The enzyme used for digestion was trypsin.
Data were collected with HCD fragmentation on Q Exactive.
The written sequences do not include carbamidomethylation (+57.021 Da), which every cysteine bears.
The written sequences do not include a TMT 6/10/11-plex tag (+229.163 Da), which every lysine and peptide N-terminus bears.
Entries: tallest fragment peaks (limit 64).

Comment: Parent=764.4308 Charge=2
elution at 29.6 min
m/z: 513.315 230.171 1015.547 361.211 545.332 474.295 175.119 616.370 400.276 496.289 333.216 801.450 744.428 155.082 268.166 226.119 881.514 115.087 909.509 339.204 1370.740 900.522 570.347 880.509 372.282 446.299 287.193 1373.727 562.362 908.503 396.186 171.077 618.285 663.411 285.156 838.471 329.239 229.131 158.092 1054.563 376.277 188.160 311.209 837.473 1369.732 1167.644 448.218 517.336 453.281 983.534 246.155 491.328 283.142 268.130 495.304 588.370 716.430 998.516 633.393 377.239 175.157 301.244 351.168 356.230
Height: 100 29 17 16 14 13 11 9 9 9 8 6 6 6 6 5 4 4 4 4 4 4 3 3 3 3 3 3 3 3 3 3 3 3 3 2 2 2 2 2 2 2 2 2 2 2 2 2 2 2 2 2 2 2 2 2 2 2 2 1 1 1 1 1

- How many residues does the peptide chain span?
  Number of residues: 13.

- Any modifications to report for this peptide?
  No modification to report.

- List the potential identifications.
  MLAAQGVDPGLAR
Certainty: 99%

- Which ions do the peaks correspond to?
    155.082 int(PG)
  158.092 y1-NH3
  175.119 y1
  229.131 y2-NH3
  230.171 whole tag
  246.155 y2
  268.166 int(PGL)
  285.156 int(QGV)
  333.216 a1
  339.204 int(PGLA)
  361.211 b1
  446.299 a2
  474.295 b2
  496.289 y5-NH3
  513.315 y5
  517.336 a3
  545.332 b3
  616.370 b4
  716.430 a5
  744.428 b5
  801.450 b6
  900.522 b7
  983.534 y10
  998.516 b8-NH3
  1015.547 b8
  1054.563 y11
  1167.644 y12

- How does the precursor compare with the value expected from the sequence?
  Calc. m/z 764.4294, error +1.9 ppm.